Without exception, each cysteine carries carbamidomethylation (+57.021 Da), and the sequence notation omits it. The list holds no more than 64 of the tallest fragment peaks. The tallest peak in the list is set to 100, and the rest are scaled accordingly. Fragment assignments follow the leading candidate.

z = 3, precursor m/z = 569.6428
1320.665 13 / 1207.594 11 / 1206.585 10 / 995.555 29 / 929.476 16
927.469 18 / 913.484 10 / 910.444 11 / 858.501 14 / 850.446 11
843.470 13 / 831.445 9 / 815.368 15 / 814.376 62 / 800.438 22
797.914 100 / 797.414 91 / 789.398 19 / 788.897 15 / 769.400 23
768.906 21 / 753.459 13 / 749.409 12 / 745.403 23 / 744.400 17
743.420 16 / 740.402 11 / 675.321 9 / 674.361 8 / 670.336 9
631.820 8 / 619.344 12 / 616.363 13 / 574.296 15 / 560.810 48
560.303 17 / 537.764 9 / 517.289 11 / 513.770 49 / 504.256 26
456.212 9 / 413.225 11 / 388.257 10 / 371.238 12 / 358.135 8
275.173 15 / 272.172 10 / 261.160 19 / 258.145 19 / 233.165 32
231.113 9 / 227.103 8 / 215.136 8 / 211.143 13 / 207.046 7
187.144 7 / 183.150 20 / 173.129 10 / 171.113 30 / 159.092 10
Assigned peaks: 171.113 b2; 258.145 y2-17; 275.173 y2; 358.135 internal-GGNE; 388.257 y3; 517.289 y4; 537.764 b10-17^2; 616.363 y5; 674.361 y11-18^2; 740.402 y12^2; 745.403 y6; 768.906 y13^2; 788.897 y14-17^2; 789.398 y14-17^2 13C; 797.414 y14^2; 797.914 y14^2 13C; 858.501 y7; 995.555 y8
Peptide candidates:
  LGGNELQHLEVELQK (90%)
Modifications: none
Elemental formula: C74H123N21O25
Theoretical neutral mass: 1705.8999 Da
Error: +3.9 ppm
Bond coverage: 10 of 14
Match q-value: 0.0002

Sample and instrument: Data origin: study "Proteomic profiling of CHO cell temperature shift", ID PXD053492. The sample was sourced from Cricetulus griseus. Experimental condition: strain: CHO-K1 (monoclonal antibody producing); material: cells; medium: SFM-II; treatment: 37 °C (no shift). The peptides result from digestion with trypsin. Mass spectrometer: Orbitrap Eclipse. Fragmentation method: HCD.